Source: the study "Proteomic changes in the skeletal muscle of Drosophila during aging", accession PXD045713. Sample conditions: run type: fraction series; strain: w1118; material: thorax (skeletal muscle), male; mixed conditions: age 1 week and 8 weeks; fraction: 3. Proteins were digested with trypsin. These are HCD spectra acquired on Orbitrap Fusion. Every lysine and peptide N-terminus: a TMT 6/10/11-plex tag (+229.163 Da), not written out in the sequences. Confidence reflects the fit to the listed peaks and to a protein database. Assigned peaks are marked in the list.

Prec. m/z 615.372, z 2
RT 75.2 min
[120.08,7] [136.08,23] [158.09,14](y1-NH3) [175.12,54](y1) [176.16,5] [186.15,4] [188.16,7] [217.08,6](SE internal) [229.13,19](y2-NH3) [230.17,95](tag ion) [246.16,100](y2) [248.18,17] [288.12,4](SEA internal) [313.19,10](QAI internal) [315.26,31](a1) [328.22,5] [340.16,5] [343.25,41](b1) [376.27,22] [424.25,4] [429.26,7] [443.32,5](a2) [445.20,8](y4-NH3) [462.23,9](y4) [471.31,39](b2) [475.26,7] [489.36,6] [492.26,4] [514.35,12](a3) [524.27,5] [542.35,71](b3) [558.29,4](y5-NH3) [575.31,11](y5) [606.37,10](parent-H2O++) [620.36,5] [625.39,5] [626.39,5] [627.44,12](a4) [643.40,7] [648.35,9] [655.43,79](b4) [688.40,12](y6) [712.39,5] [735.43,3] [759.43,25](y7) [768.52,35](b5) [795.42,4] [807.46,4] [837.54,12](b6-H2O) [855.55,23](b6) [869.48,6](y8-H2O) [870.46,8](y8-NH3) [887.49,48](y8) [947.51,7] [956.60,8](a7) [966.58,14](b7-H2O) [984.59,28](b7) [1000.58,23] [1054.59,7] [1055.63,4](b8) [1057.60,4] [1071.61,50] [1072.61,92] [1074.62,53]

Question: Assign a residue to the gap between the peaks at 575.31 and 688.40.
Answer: A difference of 113.09 is observed; it matches leucine or isoleucine (L/I), residue mass 113.08.

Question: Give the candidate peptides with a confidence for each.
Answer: LQAIISEAR
Confidence in the match: very strong, 99%

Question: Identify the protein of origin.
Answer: Protein mini spindles (msps, Q9VEZ3), residues 884 to 892; the same sequence is also encoded elsewhere (other genes: 1).

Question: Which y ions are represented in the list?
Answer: y1, y2, y4, y5, y6, y7 and y8.

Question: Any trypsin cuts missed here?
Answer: Zero.